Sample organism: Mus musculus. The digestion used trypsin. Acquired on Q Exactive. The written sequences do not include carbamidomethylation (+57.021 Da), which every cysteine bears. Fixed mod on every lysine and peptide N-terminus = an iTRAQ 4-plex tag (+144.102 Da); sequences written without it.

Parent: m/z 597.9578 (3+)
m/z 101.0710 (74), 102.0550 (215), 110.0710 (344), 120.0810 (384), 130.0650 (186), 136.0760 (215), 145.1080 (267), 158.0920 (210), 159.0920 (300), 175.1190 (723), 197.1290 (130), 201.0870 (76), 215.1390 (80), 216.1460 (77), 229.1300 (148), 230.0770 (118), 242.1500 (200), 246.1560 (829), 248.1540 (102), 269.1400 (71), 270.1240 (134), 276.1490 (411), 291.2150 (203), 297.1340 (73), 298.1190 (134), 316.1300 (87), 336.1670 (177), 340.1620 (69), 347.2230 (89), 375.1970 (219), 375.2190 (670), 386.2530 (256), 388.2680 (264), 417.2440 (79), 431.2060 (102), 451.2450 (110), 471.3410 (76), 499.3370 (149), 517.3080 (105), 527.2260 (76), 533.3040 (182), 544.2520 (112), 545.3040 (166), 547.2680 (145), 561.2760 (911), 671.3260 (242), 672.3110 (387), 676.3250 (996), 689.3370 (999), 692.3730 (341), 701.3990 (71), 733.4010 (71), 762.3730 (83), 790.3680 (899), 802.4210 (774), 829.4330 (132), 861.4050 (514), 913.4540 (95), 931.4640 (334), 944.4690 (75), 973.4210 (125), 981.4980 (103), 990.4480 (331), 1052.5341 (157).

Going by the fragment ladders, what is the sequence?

For the precursor at m/z 597.9578 in charge state 3+, the neutral mass is 1790.852 Da.

With water plus a proton (19.018) as the starting point, the y ladder from the C-terminus reads:
y1 175.1190: +156.1012 = R
y2 246.1560: +71.0370 = A
y3 375.1970: +129.0410 = E
y4 561.2760: +186.0790 = W
y5 689.3370: +128.0610 = Q
y6 802.4210: +113.0840 = L/I
y7 931.4640: +129.0430 = E
Subtract the last y ion from the whole peptide (MH+): 860.39 = a gap, left open

b series, read from the N-terminus, starting from a proton (1.007):
b1 276.1490: +275.1417 = M with the terminal +144.10
b2 375.2190: +99.0700 = V
b4 676.3250: +301.1060 = a gap consistent with D + W
b5 790.3680: +114.0430 = N
b6 861.4050: +71.0370 = A
b7 990.4480: +129.0430 = E

Putting the steps together: MV(301.1060 Da)NAELQWEAR. This is not a full sequence. I and L are not distinguished.

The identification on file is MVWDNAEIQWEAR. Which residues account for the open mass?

The gap of 301.1060 is WD, calculated 301.106.
Calculated mass 1790.853 Da; observed 1790.852 Da.

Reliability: high, 99%
Assignments: y5 (689.3370); b4 (676.3250); y4 (561.2760); b5 (790.3680); y2 (246.1560); y6 (802.4210); y1 (175.1190); b2 (375.2190); b6 (861.4050); b1 (276.1490); y5-17 (672.3110); y7 (931.4640); b7 (990.4480); imm W (159.0920); tag ion (145.1080); y5-18 (671.3260); y3 (375.1970); imm E (102.0550); y1-17 (158.0920); internal IQ (242.1500); a3 (533.3040); y5-18(2+) (336.1670); y2-17 (229.1300); internal WE-18 (298.1190); b7-17 (973.4210); internal DN (230.0770); y4-17 (544.2520); a1 (248.1540); y7-18 (913.4540); a2 (347.2230); internal WE (316.1300); a5 (762.3730); internal AE (201.0870); imm Q (101.0710)